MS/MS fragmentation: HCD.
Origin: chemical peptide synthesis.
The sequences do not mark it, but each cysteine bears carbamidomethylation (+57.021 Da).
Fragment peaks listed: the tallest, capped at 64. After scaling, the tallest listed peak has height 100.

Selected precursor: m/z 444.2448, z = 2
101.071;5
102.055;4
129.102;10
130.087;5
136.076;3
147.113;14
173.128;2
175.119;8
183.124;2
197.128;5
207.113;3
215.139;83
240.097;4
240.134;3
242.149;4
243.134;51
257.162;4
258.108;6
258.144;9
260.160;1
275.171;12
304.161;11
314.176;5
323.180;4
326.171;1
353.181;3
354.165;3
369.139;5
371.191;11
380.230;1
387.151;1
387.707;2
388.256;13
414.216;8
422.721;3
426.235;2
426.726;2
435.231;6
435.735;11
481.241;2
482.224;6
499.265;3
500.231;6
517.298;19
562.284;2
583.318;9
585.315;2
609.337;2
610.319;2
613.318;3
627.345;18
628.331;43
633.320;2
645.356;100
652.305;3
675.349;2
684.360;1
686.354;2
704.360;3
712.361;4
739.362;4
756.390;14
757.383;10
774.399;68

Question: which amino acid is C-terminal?
K = lysine.

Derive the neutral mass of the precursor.
886.475 Da, from (m/z − 1.00728) × 2.

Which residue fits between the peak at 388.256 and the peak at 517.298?
The two peaks differ by 129.042; this matches glutamate (E), residue mass 129.043.

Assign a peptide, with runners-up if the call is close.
{"LEQELQK": "99%"}

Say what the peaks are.
147.113 = y(1), 275.171 = y(2), 388.256 = y(3), 517.298 = y(4), 645.356 = y(5), 323.180 = y(5)(2+), 774.399 = y(6), 387.707 = y(6)(2+), 243.134 = b(2), 371.191 = b(3), 500.231 = b(4), 613.318 = b(5), 129.102 = y(1)-18, 130.087 = y(1)-17, 257.162 = y(2)-18, 258.144 = y(2)-17, 627.345 = y(5)-18, 628.331 = y(5)-17, 314.176 = y(5)-18(2+), 756.390 = y(6)-18, 353.181 = b(3)-18, 354.165 = b(3)-17, 482.224 = b(4)-18, 215.139 = a(2), 435.735 = precursor-17(2+), 240.097 = internal EQ-18, 242.149 = internal LQ, 258.108 = internal EQ, 369.139 = internal EQE-18, 387.151 = internal EQE, 101.071 = immonium Q, 102.055 = immonium E